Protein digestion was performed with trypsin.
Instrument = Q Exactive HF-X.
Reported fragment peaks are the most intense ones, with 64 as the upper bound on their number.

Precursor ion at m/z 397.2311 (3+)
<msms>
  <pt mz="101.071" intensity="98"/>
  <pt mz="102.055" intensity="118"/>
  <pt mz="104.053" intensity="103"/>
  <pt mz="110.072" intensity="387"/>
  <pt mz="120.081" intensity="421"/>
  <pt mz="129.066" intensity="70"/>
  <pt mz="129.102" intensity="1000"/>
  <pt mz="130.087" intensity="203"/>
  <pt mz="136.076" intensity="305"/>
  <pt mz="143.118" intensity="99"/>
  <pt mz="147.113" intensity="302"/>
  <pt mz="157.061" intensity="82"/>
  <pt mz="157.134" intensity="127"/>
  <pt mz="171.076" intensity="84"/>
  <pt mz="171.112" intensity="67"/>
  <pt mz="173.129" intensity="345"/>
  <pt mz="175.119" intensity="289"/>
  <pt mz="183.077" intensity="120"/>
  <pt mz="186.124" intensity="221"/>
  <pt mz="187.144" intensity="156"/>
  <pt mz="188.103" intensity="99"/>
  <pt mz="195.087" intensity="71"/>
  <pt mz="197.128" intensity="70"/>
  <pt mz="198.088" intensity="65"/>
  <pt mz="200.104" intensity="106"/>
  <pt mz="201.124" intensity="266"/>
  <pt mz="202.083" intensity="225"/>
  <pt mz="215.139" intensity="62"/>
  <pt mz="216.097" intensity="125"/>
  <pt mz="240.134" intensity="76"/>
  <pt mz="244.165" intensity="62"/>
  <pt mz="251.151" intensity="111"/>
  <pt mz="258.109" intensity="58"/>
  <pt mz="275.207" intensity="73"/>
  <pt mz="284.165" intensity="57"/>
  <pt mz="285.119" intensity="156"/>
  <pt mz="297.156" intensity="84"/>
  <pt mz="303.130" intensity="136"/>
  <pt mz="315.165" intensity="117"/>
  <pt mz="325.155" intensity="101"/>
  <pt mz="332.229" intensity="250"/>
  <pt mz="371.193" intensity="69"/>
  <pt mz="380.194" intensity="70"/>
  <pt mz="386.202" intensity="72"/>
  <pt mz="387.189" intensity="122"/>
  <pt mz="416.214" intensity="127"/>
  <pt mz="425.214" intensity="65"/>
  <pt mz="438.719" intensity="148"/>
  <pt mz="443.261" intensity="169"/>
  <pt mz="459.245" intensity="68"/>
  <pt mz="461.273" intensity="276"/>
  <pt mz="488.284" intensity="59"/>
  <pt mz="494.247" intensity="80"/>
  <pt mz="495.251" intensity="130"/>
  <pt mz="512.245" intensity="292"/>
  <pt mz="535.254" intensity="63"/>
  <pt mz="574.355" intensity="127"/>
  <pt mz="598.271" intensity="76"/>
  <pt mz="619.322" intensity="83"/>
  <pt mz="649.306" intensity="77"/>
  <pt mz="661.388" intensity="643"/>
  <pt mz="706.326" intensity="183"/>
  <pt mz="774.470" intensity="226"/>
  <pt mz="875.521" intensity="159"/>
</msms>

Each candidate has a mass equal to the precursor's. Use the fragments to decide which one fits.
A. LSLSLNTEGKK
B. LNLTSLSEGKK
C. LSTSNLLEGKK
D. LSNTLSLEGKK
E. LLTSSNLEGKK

Option: D; peptide: LSNTLSLEGKK.

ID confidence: 99%
Peak annotations: 102.055 (immonium E) | 129.102 (y_1-H2O) | 130.087 (y_1-NH3) | 147.113 (y_1) | 173.129 (a_2) | 201.124 (b_2) | 275.207 (y_2) | 285.119 (SNT-H2O internal) | 297.156 (b_3-H2O) | 303.130 (SNT internal) | 315.165 (b_3) | 332.229 (y_3) | 387.189 (SLEG internal) | 416.214 (b_4) | 443.261 (y_4-H2O) | 461.273 (y_4) | 574.355 (y_5) | 661.388 (y_6) | 774.470 (y_7) | 875.521 (y_8)